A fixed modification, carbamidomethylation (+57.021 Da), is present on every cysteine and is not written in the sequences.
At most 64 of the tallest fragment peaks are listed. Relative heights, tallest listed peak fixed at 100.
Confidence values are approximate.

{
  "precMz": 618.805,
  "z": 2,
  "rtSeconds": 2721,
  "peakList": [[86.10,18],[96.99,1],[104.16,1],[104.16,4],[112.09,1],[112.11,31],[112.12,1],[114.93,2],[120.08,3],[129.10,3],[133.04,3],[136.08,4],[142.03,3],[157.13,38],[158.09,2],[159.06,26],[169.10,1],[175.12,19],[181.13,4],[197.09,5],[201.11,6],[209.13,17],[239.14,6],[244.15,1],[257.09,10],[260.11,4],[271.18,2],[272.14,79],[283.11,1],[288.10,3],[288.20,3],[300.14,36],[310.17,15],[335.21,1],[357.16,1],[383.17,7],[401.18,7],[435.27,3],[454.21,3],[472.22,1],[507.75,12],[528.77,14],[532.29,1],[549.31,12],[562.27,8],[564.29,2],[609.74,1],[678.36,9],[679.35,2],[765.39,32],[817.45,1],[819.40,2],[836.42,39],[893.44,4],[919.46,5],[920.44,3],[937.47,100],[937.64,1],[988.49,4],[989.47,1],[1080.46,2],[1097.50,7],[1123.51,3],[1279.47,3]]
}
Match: (+26.02)-ICTASENFLR, medium
Neutral mass: 1235.595 Da
Assigned peaks: 175.12 is y1, 288.20 is y2, 435.27 is y3, 549.31 is y4, 678.36 is y5, 765.39 is y6, 836.42 is y7, 937.47 is y8, 1097.50 is y9, 300.14 is b2, 401.18 is b3, 472.22 is b4, 158.09 is y1-NH3, 271.18 is y2-NH3, 532.29 is y4-NH3, 819.40 is y7-NH3, 919.46 is y8-H2O, 920.44 is y8-NH3, 383.17 is b3-H2O, 454.21 is b4-H2O, 112.11 is a1, 272.14 is a2, 86.10 is Imm-L/I, 112.09 is Imm-R-NH3, 120.08 is Imm-F, 133.04 is Imm-C(cam)

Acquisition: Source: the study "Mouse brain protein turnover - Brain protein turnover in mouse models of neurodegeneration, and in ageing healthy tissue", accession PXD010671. This sample is of Mus musculus origin. The sample: medium: heavy lysine (13C6-lysine) diet. Digestion was done with trypsin. Mass spectrometer: Q Exactive. Fragmentation method: HCD.